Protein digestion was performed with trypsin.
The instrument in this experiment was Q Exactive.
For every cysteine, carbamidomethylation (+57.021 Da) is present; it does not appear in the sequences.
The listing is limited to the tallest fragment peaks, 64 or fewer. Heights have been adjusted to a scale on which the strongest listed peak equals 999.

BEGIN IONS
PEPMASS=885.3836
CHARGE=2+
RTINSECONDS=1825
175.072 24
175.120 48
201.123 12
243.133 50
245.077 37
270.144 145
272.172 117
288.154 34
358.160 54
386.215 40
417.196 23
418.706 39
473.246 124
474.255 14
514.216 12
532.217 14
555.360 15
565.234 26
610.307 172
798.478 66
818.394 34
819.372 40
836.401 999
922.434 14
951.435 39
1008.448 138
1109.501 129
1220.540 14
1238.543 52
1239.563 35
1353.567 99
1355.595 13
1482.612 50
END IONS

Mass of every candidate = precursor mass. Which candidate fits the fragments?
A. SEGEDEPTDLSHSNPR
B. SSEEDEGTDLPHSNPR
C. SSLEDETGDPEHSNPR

SSLEDETGDPEHSNPR, candidate C.

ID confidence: almost certain
Identified fragments: b_2 = 175.07, y_1 = 175.12, int SL = 201.12, int LE = 243.13, int ED = 245.08, b_3-18 = 270.14, y_2 = 272.17, b_3 = 288.15, int LED = 358.16, y_3 = 386.22, b_4 = 417.20, y_4 = 473.25, b_5-18 = 514.22, b_5 = 532.22, int PEHSN = 565.23, y_5 = 610.31, y_7-18 = 818.39, y_7-17 = 819.37, y_7 = 836.40, y_8 = 951.44, y_9 = 1008.45, y_10 = 1109.50, y_11-18 = 1220.54, y_11 = 1238.54, y_12 = 1353.57, y_13 = 1482.61